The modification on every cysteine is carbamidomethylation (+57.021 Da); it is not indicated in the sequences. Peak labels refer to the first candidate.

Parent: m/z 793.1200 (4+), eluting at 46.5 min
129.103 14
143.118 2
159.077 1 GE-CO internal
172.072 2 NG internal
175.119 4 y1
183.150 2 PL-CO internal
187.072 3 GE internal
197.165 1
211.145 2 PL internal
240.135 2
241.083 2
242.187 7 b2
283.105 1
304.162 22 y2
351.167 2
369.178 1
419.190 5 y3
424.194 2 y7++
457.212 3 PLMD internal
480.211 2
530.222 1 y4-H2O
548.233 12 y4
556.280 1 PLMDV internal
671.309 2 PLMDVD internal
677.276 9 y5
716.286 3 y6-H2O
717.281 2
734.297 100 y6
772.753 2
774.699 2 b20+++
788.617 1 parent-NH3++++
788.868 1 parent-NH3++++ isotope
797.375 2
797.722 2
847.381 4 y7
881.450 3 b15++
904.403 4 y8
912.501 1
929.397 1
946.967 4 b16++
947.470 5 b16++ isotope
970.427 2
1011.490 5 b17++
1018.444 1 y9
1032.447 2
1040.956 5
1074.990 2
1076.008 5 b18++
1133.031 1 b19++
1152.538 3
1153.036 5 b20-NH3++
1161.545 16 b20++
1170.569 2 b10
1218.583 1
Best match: LKPLMDVDEEIQNHVMEENGIGEEDER at M+1
Assignment confidence: 90%
Modifications: none; Elemental formula: C131H210N36O51S2; Monoisotopic mass: 3167.4387 Da; Share of listed intensity explained: 82%; Precursor neutral mass: 3168.451 Da (M+1 peak); Residues whose order the peaks leave open: L1-K2, P3-E10, I11-V15

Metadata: Biological source: Homo sapiens. Enzyme: trypsin. The peptide ions were fragmented by HCD.